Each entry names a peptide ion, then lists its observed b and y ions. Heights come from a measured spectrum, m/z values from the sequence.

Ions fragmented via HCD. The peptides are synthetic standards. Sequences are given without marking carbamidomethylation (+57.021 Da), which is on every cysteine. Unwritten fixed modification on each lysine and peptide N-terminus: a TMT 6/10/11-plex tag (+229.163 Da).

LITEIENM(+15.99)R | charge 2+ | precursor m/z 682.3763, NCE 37
(175.119, 440) = y1
(322.154, 10) = y2
(343.254, 850) = b1
(436.197, 50) = y3
(456.338, 460) = b2
(557.386, 240) = b3
(678.324, 30) = y5
(686.429, 1000) = b4
(799.513, 450) = b5
(908.414, 40) = y7
(928.555, 470) = b6
(1021.498, 40) = y8
(1042.598, 180) = b7

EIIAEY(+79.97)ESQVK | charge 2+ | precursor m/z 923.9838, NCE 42
(359.213, 1000) = b1
(376.276, 460) = y1
(472.297, 680) = b2
(475.344, 180) = y2
(585.381, 390) = b3
(603.403, 50) = y3
(656.418, 210) = b4
(690.435, 150) = y4
(785.461, 210) = b5
(819.477, 40) = y5
(1028.490, 50) = b6
(1062.507, 20) = y6
(1157.533, 30) = b7
(1244.565, 20) = b8
(1262.587, 40) = y8

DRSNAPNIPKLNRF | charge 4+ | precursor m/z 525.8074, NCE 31
(492.757, 1000) = b7^2
(502.316, 1000) = y6^2
(517.972, 1000) = b10^3
(664.406, 1000) = y9^2

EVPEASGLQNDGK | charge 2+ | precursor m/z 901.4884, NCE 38
(359.213, 1000) = b1
(376.276, 100) = y1
(433.297, 640) = y2
(458.281, 530) = b2
(548.324, 70) = y3
(555.334, 10) = b3
(662.367, 100) = y4
(672.852, 20) = y11^2
(684.377, 80) = b4
(755.414, 50) = b5
(790.426, 60) = y5
(842.446, 20) = b6
(899.467, 30) = b7
(903.510, 20) = y6
(960.531, 50) = y7
(1012.551, 20) = b8
(1047.563, 50) = y8
(1118.600, 40) = y9
(1140.610, 10) = b9
(1247.643, 10) = y10
(1344.696, 130) = y11
(1369.680, 30) = b11
(1443.764, 20) = y12

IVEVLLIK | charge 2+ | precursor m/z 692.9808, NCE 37
(343.254, 1000) = b1
(376.276, 760) = y1
(442.323, 410) = b2
(489.360, 510) = y2
(571.365, 780) = b3
(602.444, 510) = y3
(670.434, 630) = b4
(715.528, 490) = y4
(783.518, 760) = b5
(814.596, 320) = y5
(896.602, 610) = b6
(943.639, 340) = y6
(1009.686, 210) = b7
(1042.707, 520) = y7

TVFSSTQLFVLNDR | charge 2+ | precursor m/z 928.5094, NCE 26
(175.119, 1000) = y1
(290.146, 40) = y2
(331.218, 420) = b1
(404.189, 100) = y3
(430.286, 630) = b2
(517.273, 210) = y4
(577.355, 410) = b3
(616.341, 160) = y5
(664.387, 180) = b4
(751.419, 130) = b5
(763.410, 170) = y6
(852.466, 80) = b6
(876.494, 120) = y7
(980.525, 150) = b7
(1004.552, 100) = y8
(1093.609, 250) = b8
(1105.600, 150) = y9
(1192.632, 190) = y10
(1240.677, 250) = b9
(1279.664, 370) = y11
(1339.746, 330) = b10
(1426.733, 530) = y12
(1452.830, 150) = b11
(1525.801, 280) = y13
(1681.900, 380) = b13

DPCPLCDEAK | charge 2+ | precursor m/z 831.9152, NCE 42
(345.197, 1000) = b1
(376.276, 250) = y1
(442.250, 70) = b2
(447.313, 200) = y2
(576.355, 150) = y3
(602.281, 110) = b3
(691.382, 70) = y4
(699.333, 20) = b4
(812.417, 20) = b5
(851.413, 80) = y5
(964.497, 30) = y6
(1061.550, 90) = y7
(1087.475, 30) = b7
(1318.633, 30) = y9

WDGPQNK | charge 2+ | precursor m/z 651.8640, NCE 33
(376.276, 180) = y1
(416.250, 230) = b1
(490.319, 120) = y2
(531.276, 1000) = b2
(588.298, 120) = b3
(618.377, 60) = y3
(715.430, 130) = y4
(772.451, 920) = y5
(813.409, 70) = b5
(887.478, 250) = y6
(927.452, 70) = b6

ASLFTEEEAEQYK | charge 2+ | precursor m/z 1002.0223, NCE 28
(301.207, 720) = b1
(376.276, 1000) = y1
(388.239, 590) = b2
(501.323, 960) = b3
(539.339, 700) = y2
(648.392, 860) = b4
(667.398, 650) = y3
(749.440, 440) = b5
(796.440, 300) = y4
(867.477, 590) = y5
(878.482, 510) = b6
(996.520, 450) = y6
(1007.525, 490) = b7
(1125.562, 400) = y7
(1136.567, 480) = b8
(1207.604, 260) = b9
(1254.605, 270) = y8
(1336.647, 320) = b10
(1355.653, 490) = y9
(1464.706, 210) = b11
(1502.721, 360) = y10
(1615.805, 90) = y11
(1627.769, 120) = b12
(1702.837, 150) = y12

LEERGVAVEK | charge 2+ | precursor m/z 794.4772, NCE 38
(343.254, 310) = b1
(376.276, 1000) = y1
(472.297, 380) = b2
(494.311, 520) = y7^2
(505.318, 440) = y2
(542.322, 70) = b8^2
(558.832, 870) = y8^2
(601.339, 270) = b3
(604.387, 180) = y3
(606.843, 90) = b9^2
(623.354, 50) = y9^2
(675.424, 340) = y4
(757.441, 350) = b4
(774.492, 80) = y5
(814.462, 50) = b5
(831.514, 600) = y6
(913.530, 60) = b6
(984.568, 120) = b7
(987.615, 100) = y7
(1083.636, 120) = b8
(1116.657, 120) = y8
(1212.679, 390) = b9
(1245.700, 80) = y9

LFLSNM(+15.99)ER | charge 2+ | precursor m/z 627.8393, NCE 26
(175.119, 940) = y1
(304.162, 90) = y2
(343.254, 1000) = b1
(490.323, 480) = b2
(603.407, 580) = b3
(652.272, 150) = y5
(690.439, 280) = b4
(765.356, 160) = y6
(804.482, 400) = b5
(912.424, 640) = y7
(951.517, 140) = b6
(1080.560, 430) = b7

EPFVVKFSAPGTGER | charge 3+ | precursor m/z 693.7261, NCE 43
(175.119, 550) = y1
(304.162, 20) = y2
(359.213, 1000) = b1
(361.183, 60) = y3
(456.266, 120) = b2
(462.231, 30) = y4
(519.252, 50) = y5
(579.868, 160) = b6^2
(603.334, 250) = b3
(616.305, 320) = y6
(639.854, 50) = y10^2
(653.402, 60) = b7^2
(687.342, 120) = y7
(689.388, 80) = y11^2
(696.918, 120) = b8^2
(702.402, 230) = b4
(732.437, 60) = b9^2
(738.922, 60) = y12^2
(774.374, 170) = y8
(801.471, 100) = b5
(809.474, 10) = b11^2
(812.456, 20) = y13^2
(860.983, 170) = y14^2
(921.442, 190) = y9
(953.030, 20) = b14^2
(1278.700, 50) = y10
(1377.769, 30) = y11
(1476.837, 20) = y12

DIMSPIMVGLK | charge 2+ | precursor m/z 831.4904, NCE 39
(345.197, 1000) = b1
(376.276, 560) = y1
(458.281, 610) = b2
(489.360, 180) = y2
(493.817, 10) = y7^2
(546.381, 670) = y3
(589.322, 620) = b3
(645.450, 310) = y4
(676.354, 600) = b4
(773.406, 50) = b5
(776.490, 300) = y5
(886.491, 260) = b6
(889.574, 40) = y6
(986.627, 350) = y7
(1017.531, 230) = b7
(1073.659, 140) = y8
(1116.599, 120) = b8
(1173.621, 50) = b9
(1204.699, 70) = y9
(1286.705, 20) = b10
(1317.784, 20) = y10